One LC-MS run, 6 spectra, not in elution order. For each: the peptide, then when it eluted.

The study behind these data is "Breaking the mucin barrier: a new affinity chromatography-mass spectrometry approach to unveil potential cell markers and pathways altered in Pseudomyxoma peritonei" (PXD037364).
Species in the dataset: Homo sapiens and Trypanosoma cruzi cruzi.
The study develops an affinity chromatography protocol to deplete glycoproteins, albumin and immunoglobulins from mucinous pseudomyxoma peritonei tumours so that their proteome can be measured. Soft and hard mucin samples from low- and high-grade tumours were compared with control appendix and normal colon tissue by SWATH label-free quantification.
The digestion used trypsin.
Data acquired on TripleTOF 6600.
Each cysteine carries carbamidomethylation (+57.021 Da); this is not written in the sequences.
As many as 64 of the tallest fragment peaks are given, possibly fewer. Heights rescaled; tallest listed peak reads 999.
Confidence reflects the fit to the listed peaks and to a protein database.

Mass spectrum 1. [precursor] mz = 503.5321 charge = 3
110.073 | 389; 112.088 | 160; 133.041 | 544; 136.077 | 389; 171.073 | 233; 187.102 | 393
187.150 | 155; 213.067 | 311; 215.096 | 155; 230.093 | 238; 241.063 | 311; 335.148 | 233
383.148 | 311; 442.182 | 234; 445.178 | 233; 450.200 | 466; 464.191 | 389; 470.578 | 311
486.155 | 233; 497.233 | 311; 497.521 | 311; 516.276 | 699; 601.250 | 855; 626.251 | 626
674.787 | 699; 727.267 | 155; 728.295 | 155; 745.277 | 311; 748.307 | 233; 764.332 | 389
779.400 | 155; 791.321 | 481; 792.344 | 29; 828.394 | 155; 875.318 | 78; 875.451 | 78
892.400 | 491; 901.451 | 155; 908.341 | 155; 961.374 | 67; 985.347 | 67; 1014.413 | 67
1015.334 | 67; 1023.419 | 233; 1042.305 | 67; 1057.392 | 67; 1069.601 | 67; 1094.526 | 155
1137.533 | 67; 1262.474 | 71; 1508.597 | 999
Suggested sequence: CPNNMQYHECR
Match probability: 99%
Next best: nothing close
Annotated peaks: {"Imm-H": 110.073, "Imm-R-NH3": 112.088, "a1": 133.041, "Imm-Y": 136.077, "a2": 230.093, "y2": 335.148, "y3": 464.191, "precursor-H2O 3+": 497.521, "y4": 601.250, "y9 2+": 626.251, "y10 2+": 674.787, "b6-H2O": 727.267, "b6": 745.277, "int(PNNMQY)": 748.307, "b7": 908.341, "y7": 1023.419}
Retention time: 8.3 min

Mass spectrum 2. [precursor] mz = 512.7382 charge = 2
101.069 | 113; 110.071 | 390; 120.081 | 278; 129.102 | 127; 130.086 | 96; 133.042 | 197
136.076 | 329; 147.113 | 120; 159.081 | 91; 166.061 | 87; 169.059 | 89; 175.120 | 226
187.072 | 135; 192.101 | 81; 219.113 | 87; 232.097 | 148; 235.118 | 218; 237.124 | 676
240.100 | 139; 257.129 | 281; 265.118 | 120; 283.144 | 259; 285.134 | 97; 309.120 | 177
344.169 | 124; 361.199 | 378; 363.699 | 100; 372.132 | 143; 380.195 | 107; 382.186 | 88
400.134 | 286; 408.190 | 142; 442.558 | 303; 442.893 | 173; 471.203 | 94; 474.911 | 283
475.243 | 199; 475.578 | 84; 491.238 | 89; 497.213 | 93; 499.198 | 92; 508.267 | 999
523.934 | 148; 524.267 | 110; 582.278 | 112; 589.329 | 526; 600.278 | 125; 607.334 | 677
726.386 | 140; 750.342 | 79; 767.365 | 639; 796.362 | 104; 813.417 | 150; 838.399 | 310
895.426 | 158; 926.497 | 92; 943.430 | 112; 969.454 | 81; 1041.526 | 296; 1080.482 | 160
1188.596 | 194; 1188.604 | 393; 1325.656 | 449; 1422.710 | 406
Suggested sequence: EGACVFWR
Match probability: 99%
Next best: nothing close
Annotated peaks: {"Imm-F": 120.081, "Imm-C(cam)": 133.042, "b2-H2O": 169.059, "y1": 175.120, "b2": 187.072, "b3-H2O": 240.100, "y2-NH3": 344.169, "y2": 361.199, "b4-H2O": 400.134, "y3-NH3": 491.238, "b5-H2O": 499.198, "y3": 508.267, "y4-H2O": 589.329, "y4": 607.334, "y5-NH3": 750.342, "y5": 767.365, "y6": 838.399, "y7": 895.426}
Retention time: 34.0 min

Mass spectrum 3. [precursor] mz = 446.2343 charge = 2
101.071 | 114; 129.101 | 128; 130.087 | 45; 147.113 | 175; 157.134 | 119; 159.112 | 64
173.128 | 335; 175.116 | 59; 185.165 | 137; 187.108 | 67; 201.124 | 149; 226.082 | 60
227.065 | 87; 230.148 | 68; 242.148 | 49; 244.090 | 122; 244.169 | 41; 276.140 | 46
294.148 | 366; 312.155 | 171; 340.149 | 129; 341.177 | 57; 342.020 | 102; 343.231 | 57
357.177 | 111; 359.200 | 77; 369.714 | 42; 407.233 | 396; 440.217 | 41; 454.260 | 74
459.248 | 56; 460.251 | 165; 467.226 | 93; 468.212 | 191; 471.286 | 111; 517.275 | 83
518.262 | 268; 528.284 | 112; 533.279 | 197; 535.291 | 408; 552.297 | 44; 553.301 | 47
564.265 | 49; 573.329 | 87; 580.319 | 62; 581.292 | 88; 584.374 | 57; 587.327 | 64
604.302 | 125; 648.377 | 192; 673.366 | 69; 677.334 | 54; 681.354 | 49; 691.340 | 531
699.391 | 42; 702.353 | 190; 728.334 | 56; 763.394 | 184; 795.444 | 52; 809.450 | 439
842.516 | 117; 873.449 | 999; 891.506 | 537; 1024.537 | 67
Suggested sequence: QDIQIM(+15.99)K
Match probability: 99%
Next best: nothing close
Annotated peaks: {"a1": 101.071, "y1-H2O": 129.101, "y1-NH3": 130.087, "y1": 147.113, "b2-H2O": 226.082, "b2-NH3": 227.065, "y2-CH4SO": 230.148, "b2": 244.090, "y2-H2O": 276.140, "y2": 294.148, "b3-NH3": 340.149, "b3": 357.177, "y3": 407.233, "b4-H2O": 467.226, "b4-NH3": 468.212, "y4-NH3": 518.262, "y4": 535.291, "b5-NH3": 581.292, "y5-CH4SO": 584.374, "y5": 648.377, "b6-CH4SO": 681.354, "b6-NH3": 728.334, "y6": 763.394}
Retention time: 9.7 min

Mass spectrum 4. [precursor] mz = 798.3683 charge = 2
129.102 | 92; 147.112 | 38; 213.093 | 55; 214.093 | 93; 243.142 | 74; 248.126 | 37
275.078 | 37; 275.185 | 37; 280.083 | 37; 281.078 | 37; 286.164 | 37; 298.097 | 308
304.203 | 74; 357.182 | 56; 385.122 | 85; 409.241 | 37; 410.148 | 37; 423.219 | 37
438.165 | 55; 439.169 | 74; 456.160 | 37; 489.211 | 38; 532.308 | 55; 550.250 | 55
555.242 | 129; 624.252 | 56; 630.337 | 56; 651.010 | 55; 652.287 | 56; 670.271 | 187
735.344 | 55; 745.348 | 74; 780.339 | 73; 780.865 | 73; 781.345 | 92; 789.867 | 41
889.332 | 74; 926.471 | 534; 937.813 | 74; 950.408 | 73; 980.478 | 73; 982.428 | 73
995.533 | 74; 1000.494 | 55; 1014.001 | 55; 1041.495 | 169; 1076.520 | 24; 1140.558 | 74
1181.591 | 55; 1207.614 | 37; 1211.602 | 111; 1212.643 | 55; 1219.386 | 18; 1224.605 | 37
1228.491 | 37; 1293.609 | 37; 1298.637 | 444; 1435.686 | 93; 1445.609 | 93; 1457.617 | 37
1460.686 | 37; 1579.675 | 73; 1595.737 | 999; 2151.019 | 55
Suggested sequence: CHSAVDPAEYYKR
Match probability: 99%
Next best: nothing close
Annotated peaks: {"b2-H2O": 280.083, "b2": 298.097, "b3": 385.122, "b4": 456.160, "b5": 555.242, "b6": 670.271, "precursor-NH3 2+": 789.867, "y7": 926.471, "y8": 1041.495, "y9": 1140.558, "y10": 1211.602, "y11": 1298.637, "y12": 1435.686}
Retention time: 17.5 min

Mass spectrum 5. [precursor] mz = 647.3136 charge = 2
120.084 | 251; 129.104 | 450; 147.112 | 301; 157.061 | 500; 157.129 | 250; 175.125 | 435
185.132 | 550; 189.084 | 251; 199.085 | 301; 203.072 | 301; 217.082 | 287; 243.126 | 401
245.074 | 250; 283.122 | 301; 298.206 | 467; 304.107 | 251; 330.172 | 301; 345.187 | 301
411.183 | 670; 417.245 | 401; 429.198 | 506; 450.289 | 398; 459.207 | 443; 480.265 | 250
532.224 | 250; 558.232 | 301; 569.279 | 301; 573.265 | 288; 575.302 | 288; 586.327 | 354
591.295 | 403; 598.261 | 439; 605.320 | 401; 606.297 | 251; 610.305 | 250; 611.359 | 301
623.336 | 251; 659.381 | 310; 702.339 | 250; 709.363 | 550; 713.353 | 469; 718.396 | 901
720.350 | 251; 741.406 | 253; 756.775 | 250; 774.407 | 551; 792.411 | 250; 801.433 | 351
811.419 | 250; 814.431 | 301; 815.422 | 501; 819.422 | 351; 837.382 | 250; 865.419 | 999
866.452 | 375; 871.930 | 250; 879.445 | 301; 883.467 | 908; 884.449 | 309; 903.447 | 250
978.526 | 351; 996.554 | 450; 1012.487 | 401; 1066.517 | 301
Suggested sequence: EDALM(+15.99)LELDTK
Match probability: 98%
Next best: nothing close
Annotated peaks: {"y1": 147.112, "a2": 217.082, "b2": 245.074, "b4-H2O": 411.183, "b4": 429.198, "int(ELDT)": 459.207, "b5-H2O": 558.232, "y5": 605.320, "y6": 718.396, "y7-CH4SO": 801.433, "y7": 865.419, "y8": 978.526}
Retention time: 21.2 min

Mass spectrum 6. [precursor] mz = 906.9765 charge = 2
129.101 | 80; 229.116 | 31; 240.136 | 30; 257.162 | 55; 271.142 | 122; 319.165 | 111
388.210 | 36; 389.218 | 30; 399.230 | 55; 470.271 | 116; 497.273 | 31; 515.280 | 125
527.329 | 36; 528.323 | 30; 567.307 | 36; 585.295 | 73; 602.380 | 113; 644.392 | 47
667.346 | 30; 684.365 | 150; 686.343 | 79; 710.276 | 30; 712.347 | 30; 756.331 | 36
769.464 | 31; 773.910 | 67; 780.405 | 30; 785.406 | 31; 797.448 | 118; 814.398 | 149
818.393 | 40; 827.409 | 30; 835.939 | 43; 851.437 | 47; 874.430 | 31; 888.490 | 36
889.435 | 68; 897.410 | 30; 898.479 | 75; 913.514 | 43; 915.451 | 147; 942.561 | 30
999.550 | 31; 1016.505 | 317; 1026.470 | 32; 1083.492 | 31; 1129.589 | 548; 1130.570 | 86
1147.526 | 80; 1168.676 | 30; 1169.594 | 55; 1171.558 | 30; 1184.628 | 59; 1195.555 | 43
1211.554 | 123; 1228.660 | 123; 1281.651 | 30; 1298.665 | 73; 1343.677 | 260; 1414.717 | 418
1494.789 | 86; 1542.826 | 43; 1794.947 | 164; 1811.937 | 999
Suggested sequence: AAQKADVLTTGAGNPVGDK
Match probability: 99%
Next best: nothing close
Annotated peaks: {"y1-H2O": 129.101, "int(QK)": 257.162, "b3": 271.142, "y3": 319.165, "b4": 399.230, "b5": 470.271, "y5-H2O": 497.273, "y5": 515.280, "b6": 585.295, "b7-NH3": 667.346, "b7": 684.365, "y7": 686.343, "b8": 797.448, "y9": 814.398, "y17 2+": 835.939, "precursor-NH3 2+": 898.479, "y10": 915.451, "b10": 999.550, "y11": 1016.505, "y12": 1129.589, "b13": 1184.628, "y13": 1228.660, "b14-NH3": 1281.651, "b14": 1298.665, "y14": 1343.677, "y15": 1414.717, "b16": 1494.789, "y16": 1542.826}
Retention time: 17.2 min